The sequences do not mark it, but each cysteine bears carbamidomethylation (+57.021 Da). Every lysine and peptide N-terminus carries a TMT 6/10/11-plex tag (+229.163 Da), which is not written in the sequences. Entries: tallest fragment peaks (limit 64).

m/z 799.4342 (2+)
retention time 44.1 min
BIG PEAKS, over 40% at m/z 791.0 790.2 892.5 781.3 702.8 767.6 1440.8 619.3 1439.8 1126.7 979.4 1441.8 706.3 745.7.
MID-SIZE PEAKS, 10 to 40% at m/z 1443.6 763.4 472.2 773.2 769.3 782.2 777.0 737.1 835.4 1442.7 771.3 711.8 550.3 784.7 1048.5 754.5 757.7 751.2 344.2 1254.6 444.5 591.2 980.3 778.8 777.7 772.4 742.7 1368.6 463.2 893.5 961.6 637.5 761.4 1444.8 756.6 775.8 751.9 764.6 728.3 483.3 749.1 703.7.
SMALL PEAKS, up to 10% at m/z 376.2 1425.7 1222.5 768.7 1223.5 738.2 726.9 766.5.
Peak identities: 376.2 = y1 +K, 463.2 = y2 +S, 550.3 = y3 +S, 637.5 = y4 +S, 835.4 = y6 +PT, 892.5 = y7 +G, 979.4 = y8 +S, 1126.7 = y9 +F, 1254.6 = y10 +Q, 344.2 = b1 +N, 472.2 = b2 +Q, 619.3 = b3 +F, 706.3 = b4 +S, 763.4 = b5 +G, 1048.5 = b8 +PTS, 1222.5 = b10 +SS, 790.2 = parent-H2O(2+), 764.6 = b5 M+1, 893.5 = y7 M+1, 980.3 = y8 M+1, 1223.5 = b10 M+1
Top hit: NQFSGPTSSSK [very strong, 99%]
PTMs: only the fixed ones
Error: +1.6 ppm
Intensity explained: 35%
Bonds covered: 9 of 10
Protein's organism: Homo sapiens

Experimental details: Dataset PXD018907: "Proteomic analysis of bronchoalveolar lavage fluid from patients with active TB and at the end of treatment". The biological material was derived from Homo sapiens. Sample details: material: bronchoalveolar lavage fluid supernatant; mixed groups: active TB pretreatment and end of treatment in one TMT set; extract: albumin and IgG depleted, C18 StageTip fractionated peptides; fraction: fraction 4. Peptides were generated by digestion with trypsin. How were the spectra acquired? On Orbitrap Fusion Lumos, using CID. Expect fragment mass errors of up to 0.5 m/z.